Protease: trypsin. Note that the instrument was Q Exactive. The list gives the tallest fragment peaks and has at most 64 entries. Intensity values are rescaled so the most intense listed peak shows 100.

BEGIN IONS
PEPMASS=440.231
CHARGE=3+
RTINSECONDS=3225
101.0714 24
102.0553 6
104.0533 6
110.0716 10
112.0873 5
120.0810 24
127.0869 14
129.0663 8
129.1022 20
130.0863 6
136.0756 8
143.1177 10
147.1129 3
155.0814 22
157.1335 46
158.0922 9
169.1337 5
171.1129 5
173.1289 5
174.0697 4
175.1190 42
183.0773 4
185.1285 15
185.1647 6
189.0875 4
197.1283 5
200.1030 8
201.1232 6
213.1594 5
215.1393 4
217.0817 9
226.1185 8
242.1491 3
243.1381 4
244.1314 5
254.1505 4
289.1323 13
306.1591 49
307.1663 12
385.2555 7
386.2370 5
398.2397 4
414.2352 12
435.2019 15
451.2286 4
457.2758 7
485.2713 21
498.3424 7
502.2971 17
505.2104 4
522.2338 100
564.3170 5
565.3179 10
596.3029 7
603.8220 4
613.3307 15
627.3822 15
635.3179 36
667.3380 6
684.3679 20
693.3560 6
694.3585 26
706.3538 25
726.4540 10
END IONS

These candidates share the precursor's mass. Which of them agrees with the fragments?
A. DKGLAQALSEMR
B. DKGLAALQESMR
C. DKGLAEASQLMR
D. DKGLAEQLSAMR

Candidate A: DKGLAQALSEMR. For the b and y ions, the match counts are 13 for A, 7 for B, 6 for C and 6 for D.

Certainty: highly likely
Assignments: [(175.12, "y1+"), (306.16, "y2+"), (435.20, "y3+"), (522.23, "y4+"), (635.32, "y5+"), (706.35, "y6+"), (244.13, "b2+"), (414.24, "b4+"), (485.27, "b5+"), (243.14, "b5++"), (613.33, "b6+"), (307.17, "b6++"), (684.37, "b7+"), (158.09, "y1-NH3+"), (289.13, "y2-NH3+"), (505.21, "y4-NH3+"), (226.12, "b2-H2O+"), (596.30, "b6-NH3+"), (667.34, "b7-NH3+"), (386.24, "a4+"), (457.28, "a5+"), (143.12, "int. GL-CO"), (157.13, "int. LA-CO"), (171.11, "int. GL"), (173.13, "int. LS-CO"), (185.13, "int. LA"), (189.09, "int. SE-CO"), (200.10, "int. AQ"), (201.12, "int. LS"), (217.08, "int. SE"), (242.15, "int. GLA"), (101.07, "immonium Q"), (102.06, "immonium E"), (104.05, "immonium M"), (112.09, "immonium R-NH3")]